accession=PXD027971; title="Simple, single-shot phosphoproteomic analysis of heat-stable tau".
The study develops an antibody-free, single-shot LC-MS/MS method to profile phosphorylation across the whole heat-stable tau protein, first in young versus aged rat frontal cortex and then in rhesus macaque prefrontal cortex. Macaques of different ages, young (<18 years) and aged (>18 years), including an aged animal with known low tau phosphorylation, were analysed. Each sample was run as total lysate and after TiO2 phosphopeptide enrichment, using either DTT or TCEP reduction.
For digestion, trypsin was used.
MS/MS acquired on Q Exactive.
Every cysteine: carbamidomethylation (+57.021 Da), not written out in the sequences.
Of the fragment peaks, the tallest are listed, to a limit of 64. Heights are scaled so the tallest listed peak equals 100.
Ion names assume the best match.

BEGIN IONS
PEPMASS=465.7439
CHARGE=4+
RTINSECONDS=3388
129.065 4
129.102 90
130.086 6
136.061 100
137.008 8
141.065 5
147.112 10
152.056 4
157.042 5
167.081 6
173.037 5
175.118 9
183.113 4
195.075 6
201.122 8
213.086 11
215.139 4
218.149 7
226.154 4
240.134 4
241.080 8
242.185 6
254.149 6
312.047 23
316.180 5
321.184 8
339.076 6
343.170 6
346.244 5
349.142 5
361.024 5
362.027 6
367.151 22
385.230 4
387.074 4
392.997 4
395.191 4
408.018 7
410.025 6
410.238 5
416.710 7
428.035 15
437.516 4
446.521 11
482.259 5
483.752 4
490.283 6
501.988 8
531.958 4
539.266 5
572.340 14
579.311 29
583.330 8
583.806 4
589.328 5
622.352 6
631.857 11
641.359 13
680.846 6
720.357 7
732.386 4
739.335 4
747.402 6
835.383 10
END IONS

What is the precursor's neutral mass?
1858.946 Da, i.e. (m/z − 1.00728) × 4.

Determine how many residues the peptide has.
The peptide is 16 residues long.

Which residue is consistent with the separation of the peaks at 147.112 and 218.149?
Measured gap 71.037 versus residue mass 71.037: a match to alanine (A).

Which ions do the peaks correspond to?
129.102 (y1-H2O) | 579.311 (b5-H2O) | 572.340 (y5) | 641.359 (y6-H3PO4) | 631.857 (y12-H3PO4^2) | 147.112 (y1) | 583.330 (y11-H3PO4^2) | 241.080 (b2-H2O) | 321.184 (y6-H3PO4^2) | 201.122 (y2-NH3) | 218.149 (y2) | 130.086 (y1-NH3) | 680.846 (y12^2) | 747.402 (b7-H2O) | 622.352 (int(PPAEVK)) | 346.244 (y3) | 482.259 (b4-H2O) | 539.266 (y9-H2O^2) | 395.191 (int(PPAE)) | 483.752 (y8^2) | 385.230 (y7-H3PO4^2) | 739.335 (y6)

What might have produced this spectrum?
EEIKPPAEVKS[+79.9663]PEKAK
ID confidence: high, 99%
Lower-ranked matches: n/a

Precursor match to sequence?
Calculation gives m/z 465.7433, hence an error of +1.3 ppm.

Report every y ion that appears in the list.
y1, y2, y3, y5, y6, y8 and y12.

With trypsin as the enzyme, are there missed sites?
Total missed: 2 (after K10 and K14).